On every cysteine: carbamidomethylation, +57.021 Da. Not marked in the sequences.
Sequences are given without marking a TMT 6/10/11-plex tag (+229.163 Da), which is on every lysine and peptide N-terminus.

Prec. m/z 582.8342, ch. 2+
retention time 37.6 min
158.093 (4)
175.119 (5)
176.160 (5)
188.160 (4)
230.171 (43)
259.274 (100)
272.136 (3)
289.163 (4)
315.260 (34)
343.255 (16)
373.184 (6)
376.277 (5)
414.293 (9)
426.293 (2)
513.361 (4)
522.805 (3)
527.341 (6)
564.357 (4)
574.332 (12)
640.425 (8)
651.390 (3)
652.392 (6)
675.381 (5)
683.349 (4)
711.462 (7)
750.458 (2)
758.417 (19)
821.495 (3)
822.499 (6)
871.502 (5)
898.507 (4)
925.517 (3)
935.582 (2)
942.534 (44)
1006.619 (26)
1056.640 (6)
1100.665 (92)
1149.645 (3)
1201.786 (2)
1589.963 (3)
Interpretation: IM[+15.9949]TLATGGR (almost certain)
Chemical formula: C46[13C]4H90N13[15N]O15S
Calculated mass: 1163.6535 Da
Mass error: +0.3 ppm
Bonds covered: 5 of 8
Organism: Bacillus subtilis
Observed mass: 1163.654 Da
Residues whose order the peaks leave open: L4-T6
Peak annotations:
175.119 → y1
289.163 → y3
574.332 → y6
675.381 → y7
343.255 → b1
158.093 → y1-NH3
272.136 → y3-NH3
373.184 → y4-NH3
758.417 → y8-CH4SO
426.293 → b2-CH4SO
527.341 → b3-CH4SO
640.425 → b4-CH4SO
711.462 → b5-CH4SO
315.260 → a1
230.171 → tag ion
Looks chimeric with: LAVSSTK (2+), giving y1 376.277, b2 414.293, b3 513.361, y3 564.357, y4 651.390, y5 750.458, y6 821.495

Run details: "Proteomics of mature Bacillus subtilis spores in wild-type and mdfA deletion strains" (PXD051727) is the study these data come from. The material is from Bacillus subtilis PY79. Sample conditions: strain: PY79; material: mature spores; extract: high pH reversed-phase peptide fraction; fraction: 6. Digestion of the proteins employed trypsin. MS used: Orbitrap Fusion.